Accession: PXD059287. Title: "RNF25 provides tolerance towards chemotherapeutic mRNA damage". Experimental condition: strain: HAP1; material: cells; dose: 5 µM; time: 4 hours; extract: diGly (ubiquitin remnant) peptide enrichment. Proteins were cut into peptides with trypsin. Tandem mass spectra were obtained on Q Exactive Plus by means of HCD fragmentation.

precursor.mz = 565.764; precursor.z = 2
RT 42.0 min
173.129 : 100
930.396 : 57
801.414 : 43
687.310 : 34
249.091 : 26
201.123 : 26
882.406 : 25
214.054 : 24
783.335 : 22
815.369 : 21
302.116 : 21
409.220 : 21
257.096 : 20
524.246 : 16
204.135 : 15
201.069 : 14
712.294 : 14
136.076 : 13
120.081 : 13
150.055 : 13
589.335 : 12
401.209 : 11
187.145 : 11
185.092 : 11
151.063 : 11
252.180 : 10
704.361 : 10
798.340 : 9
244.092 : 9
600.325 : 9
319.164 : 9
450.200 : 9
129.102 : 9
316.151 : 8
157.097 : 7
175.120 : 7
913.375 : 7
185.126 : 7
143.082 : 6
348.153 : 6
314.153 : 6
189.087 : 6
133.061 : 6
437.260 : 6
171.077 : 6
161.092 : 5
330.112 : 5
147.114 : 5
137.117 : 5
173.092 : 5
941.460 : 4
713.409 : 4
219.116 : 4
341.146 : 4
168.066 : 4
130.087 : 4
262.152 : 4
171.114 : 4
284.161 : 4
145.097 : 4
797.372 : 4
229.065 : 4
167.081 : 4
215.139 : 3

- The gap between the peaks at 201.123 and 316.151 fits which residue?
  Spacing 115.028 -> aspartate (D), residue mass 115.027.

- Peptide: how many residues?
  It has 9 residues.

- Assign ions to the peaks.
  173.129 → a2
930.396 → y7
687.310 → y5
201.123 → b2
815.369 → y6
409.220 → y3
524.246 → y4
136.076 → imm. Y
120.081 → imm. F
798.340 → y6-NH3
244.092 → int DQ
316.151 → b3
175.120 → y1
913.375 → y7-NH3
262.152 → y2

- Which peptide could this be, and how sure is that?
  SLDQYDFSR
Match confidence: 0.90
Further peaks fit a co-eluting peptide: TM(ox)VAFDMDGK (2+), giving y1 147.114, y2 204.135, b2 249.091, y3 319.164, y4 450.200, y6 712.294, y7 783.335, y8 882.406